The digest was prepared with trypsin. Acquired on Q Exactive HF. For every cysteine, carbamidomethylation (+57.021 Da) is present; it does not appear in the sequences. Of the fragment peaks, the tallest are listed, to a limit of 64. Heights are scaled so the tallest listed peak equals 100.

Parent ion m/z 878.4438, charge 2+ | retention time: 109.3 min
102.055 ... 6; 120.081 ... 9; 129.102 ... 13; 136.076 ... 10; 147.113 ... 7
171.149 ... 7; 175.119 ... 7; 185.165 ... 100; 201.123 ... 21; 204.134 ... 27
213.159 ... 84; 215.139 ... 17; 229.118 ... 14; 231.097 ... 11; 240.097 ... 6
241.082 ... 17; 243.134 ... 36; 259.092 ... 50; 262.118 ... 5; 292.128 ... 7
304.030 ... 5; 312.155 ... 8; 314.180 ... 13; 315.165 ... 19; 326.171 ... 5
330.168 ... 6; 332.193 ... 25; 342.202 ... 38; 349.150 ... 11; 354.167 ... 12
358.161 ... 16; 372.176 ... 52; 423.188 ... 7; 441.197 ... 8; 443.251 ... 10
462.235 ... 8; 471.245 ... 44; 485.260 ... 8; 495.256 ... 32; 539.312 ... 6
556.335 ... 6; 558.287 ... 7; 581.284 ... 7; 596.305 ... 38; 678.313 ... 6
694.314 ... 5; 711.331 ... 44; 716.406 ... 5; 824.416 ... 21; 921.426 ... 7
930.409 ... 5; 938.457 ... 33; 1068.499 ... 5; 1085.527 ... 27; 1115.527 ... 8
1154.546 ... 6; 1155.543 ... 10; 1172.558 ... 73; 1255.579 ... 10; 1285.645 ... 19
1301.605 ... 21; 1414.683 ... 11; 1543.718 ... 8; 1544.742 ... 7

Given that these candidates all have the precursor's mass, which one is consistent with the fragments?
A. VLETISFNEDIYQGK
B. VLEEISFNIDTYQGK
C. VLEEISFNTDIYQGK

Choice B (VLEEISFNIDTYQGK). For the b and y ions, the match counts are 10 for A, 16 for B and 14 for C.

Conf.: near certain, 99%
Peak annotations:
| m/z | ion |
|---|---|
| 147.113 | y1 |
| 204.134 | y2 |
| 332.193 | y3 |
| 495.256 | y4 |
| 596.305 | y5 |
| 711.331 | y6 |
| 824.416 | y7 |
| 938.457 | y8 |
| 1085.527 | y9 |
| 1172.558 | y10 |
| 1285.645 | y11 |
| 1414.683 | y12 |
| 1543.718 | y13 |
| 213.159 | b2 |
| 342.202 | b3 |
| 471.245 | b4 |
| 129.102 | y1-H2O |
| 314.180 | y3-H2O |
| 315.165 | y3-NH3 |
| 921.426 | y8-NH3 |
| 1068.499 | y9-NH3 |
| 1154.546 | y10-H2O |
| 185.165 | a2 |
| 443.251 | a4 |
| 201.123 | int IS |
| 215.139 | int LE-CO |
| 229.118 | int ID |
| 231.097 | int EE-CO |
| 241.082 | int EE-H2O |
| 243.134 | int LE |
| 259.092 | int EE |
| 262.118 | int FN |
| 292.128 | int YQ |
| 312.155 | int EIS-H2O |
| 330.168 | int EIS |
| 349.150 | int SFN |
| 354.167 | int LEE-H2O |
| 372.176 | int LEE |
| 462.235 | int ISFN |
| 485.260 | int LEEI |
| 102.055 | immonium E |
| 120.081 | immonium F |
| 136.076 | immonium Y |